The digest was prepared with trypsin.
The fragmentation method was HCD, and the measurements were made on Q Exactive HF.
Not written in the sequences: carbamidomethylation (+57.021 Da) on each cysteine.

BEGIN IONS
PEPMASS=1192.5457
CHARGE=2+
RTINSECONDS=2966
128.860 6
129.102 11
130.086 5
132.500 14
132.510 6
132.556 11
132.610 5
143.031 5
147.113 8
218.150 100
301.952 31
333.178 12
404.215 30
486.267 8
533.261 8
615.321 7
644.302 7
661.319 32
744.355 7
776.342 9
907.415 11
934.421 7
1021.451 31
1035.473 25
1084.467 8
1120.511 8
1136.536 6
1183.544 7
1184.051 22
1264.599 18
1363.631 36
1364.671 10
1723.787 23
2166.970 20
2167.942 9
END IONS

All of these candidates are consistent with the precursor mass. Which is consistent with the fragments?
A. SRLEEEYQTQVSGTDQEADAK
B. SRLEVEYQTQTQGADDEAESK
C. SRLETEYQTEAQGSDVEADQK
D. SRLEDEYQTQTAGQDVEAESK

(A)
The b and y ions that match come to 20 for A, 2 for B, 2 for C and 4 for D.

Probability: 99%
Fragment ions:
y1-H2O	129.102
y1-NH3	130.086
y1	147.113
y2	218.150
y3	333.178
y4	404.215
b4	486.267
y5	533.261
b5	615.321
y6	661.319
b6	744.355
y7	776.342
b7	907.415
y9	934.421
y10	1021.451
b8	1035.473
y11	1120.511
b9	1136.536
parent-H2O²⁺	1183.544
parent-NH3²⁺	1184.051
b10	1264.599
b11	1363.631
b15	1723.787
b19	2166.970